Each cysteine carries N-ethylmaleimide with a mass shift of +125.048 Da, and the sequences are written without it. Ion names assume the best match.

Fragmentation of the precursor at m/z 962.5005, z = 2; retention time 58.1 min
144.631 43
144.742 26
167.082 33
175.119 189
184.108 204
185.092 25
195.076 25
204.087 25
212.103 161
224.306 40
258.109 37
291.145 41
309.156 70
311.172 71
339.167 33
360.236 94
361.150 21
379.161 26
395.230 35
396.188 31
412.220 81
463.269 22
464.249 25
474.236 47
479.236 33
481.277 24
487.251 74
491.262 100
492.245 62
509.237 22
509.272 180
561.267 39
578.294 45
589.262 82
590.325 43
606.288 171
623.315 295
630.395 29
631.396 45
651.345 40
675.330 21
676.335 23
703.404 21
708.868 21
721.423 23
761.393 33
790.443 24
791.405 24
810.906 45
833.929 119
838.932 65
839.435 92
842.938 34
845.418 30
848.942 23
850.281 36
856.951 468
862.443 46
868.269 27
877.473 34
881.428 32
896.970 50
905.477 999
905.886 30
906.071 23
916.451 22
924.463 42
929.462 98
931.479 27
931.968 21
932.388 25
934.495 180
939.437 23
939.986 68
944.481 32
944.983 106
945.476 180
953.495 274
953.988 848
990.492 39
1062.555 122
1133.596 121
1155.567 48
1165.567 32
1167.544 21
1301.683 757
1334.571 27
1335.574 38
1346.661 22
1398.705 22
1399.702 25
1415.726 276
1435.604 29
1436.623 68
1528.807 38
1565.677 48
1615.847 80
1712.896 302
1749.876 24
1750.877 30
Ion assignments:
ion	m/z
y1 +R	175.119
y3 +GK	360.236
y5 +TE	590.325
y6 +L	703.404
y7 +S	790.443
y8 +S	877.473
y9 +G	934.495
y10 +Q	1062.555
y11 +A	1133.596
y13 +PA	1301.683
y13^2+	651.345
y14 +N	1415.726
y15 +L	1528.807
y16 +S	1615.847
y17 +P	1712.896
y17^2+	856.951
y18^2+ +P	905.477
b2 +NP	212.103
b3 +P	309.156
b4 +S	396.188
b5 +L	509.272
b6 +N	623.315
b8 +PA	791.405
b9 +A	862.443
b10 +Q	990.492
b18	1749.876
y14-NH3	1398.705
y18-NH3^2+	896.970
b2-NH3	195.076
b3-H2O	291.145
b4-NH3	379.161
b5-H2O	491.262
b5-NH3	492.245
b6-NH3	606.288
b9-NH3	845.418
a2	184.108
a5	481.277
precursor-H2O^2+	953.495
precursor-NH3^2+	953.988
PS-H2O internal	167.082
PS internal	185.092
PPSL internal	395.230
PSLN internal	412.220
y14-NH3 isotope	1399.702
b18 isotope	1750.877
ID: NPPSLNPAAQGSSLTEGKR (confidence 99%)
PTMs: none
Formula: C80H134N26O29
Error: +2.8 ppm
Explained intensity: 74%
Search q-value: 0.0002
Protein: Eukaryotic translation initiation factor 5 (eIF5, Q9VXK6)
Protein positions: 145-163
Taxon: Drosophila melanogaster
Observed mass: 1922.986 Da
Order not fixed by the main ion series: P7-A8, T15-E16, G17-K18

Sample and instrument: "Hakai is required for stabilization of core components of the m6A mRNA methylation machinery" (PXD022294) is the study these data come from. The biological material was derived from Drosophila melanogaster. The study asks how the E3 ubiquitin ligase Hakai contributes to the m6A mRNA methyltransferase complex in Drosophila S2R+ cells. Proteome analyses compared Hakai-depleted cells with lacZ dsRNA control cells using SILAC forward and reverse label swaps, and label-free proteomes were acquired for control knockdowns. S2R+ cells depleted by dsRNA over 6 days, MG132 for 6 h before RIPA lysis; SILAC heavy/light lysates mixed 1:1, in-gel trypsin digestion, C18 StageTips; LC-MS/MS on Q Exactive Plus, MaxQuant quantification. Recorded for this sample: strain: S2R+; material: cells; silac mix: Hakai knockdown (heavy) vs lacZ control knockdown (light), forward. Peptides were produced with trypsin as the protease. Run on Q Exactive Plus, fragmented with HCD.